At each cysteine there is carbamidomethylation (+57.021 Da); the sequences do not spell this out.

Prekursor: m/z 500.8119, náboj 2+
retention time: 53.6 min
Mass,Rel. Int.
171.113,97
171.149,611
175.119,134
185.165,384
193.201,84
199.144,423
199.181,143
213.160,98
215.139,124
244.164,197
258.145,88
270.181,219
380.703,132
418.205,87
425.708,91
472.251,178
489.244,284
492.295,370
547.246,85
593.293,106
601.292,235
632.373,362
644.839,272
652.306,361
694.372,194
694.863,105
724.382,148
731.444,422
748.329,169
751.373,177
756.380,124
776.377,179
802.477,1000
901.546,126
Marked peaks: 171.11 internal VA, 171.15 a2, 175.12 y1, 199.14 b2, 258.15 internal VGT, 270.18 b3, 492.30 p-NH3(2+), 632.37 y6, 731.44 y7, 802.48 y8, 901.55 y9
Potential peptides:
  VVAVGTTVVR: 0.99
Modified residues: none
Elemental formula: C44H81N13O13
Calculated mass: 999.6077 Da
Share of listed intensity explained: 49%
Backbone bonds with an ion: 5 of 9
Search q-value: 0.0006
Source protein: S-adenosylmethionine:tRNA ribosyltransferase-isomerase (queA, O67043)
Neutral mass: 999.609 Da

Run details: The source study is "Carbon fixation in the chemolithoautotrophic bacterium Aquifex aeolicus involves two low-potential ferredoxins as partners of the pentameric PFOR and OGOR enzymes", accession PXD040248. Species sampled: Aquifex aeolicus. The sample: strain: VF5; material: cells; medium: SME mineral medium with H2/CO2 and thiosulfate; time: late exponential phase; extract: soluble fraction. Protease used: trypsin. Instrument: Q Exactive, HCD.